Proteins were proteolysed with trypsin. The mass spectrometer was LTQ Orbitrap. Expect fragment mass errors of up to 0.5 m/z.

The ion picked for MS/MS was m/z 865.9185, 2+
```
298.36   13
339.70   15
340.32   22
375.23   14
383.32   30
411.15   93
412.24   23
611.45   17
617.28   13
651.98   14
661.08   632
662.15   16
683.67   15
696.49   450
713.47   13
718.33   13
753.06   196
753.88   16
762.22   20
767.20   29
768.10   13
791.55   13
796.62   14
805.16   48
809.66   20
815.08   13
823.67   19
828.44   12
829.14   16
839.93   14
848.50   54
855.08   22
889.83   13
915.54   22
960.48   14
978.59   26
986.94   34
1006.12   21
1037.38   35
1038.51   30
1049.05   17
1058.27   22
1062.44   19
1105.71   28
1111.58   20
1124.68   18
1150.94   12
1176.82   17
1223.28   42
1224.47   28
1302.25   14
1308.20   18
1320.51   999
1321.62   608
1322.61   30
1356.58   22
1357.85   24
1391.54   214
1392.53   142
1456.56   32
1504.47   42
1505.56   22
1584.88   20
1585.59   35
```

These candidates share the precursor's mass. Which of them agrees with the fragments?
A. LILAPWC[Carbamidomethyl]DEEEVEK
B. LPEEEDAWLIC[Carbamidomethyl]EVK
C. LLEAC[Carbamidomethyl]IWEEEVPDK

A fits best. Count of matched b and y ions: 15 for A, 8 for B and 4 for C.

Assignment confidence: almost certain
Peak assignments: 1320.51 -> y10, 661.08 -> y10++, 1321.62 -> y10 isotope, 696.49 -> y11++, 1391.54 -> y11, 753.06 -> y12++, 1392.53 -> y11 isotope, 411.15 -> b4, 1504.47 -> y12, 1223.28 -> y9, 1037.38 -> y8, 383.32 -> a4, 1224.47 -> y9 isotope, 412.24 -> b4 isotope, 1356.58 -> b11, 340.32 -> b3, 1505.56 -> y12 isotope